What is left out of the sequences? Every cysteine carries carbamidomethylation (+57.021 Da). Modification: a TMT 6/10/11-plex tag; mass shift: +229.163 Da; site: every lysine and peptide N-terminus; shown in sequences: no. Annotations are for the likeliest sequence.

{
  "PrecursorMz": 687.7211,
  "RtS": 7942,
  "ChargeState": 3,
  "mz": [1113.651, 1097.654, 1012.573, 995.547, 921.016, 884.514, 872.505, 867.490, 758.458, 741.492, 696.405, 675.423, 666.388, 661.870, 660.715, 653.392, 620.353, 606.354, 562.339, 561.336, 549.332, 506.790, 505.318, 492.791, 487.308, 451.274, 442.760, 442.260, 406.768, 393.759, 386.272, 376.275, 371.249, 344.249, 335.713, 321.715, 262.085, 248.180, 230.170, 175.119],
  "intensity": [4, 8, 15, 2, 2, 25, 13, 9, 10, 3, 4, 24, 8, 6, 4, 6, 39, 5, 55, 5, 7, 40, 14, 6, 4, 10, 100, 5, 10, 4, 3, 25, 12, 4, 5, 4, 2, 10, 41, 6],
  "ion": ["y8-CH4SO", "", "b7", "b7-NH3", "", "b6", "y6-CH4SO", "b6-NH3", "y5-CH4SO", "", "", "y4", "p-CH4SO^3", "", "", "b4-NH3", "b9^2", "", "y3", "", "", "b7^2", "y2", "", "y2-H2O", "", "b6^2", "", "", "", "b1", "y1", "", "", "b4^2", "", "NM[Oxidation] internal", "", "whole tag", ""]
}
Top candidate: RGLNVDQLNM[Oxidation]LGEK [very strong, 99%]
Modifications: oxidation on M10
Molecular formula: C82[13C]8H155N23[15N]2O27S
Monoisotopic mass: 2060.1454 Da
Explained intensity: 79%
Bond coverage: 9 of 13
Protein match: Signal transducer and activator of transcription 1-alpha/beta (STAT1, P42224)
Order taken from the database: G2-N4, V5-D6, L8-N9

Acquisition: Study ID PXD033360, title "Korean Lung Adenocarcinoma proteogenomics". Sample source (organism): Homo sapiens. The sample: material: lung tissue; clinical group: never-smoker lung adenocarcinoma without EGFR or ALK alteration; extract: tryptic peptides, high-pH reversed-phase fraction, global proteome; fraction: 21. The peptides result from digestion with trypsin. The spectra come from Q Exactive, and fragmentation was by HCD.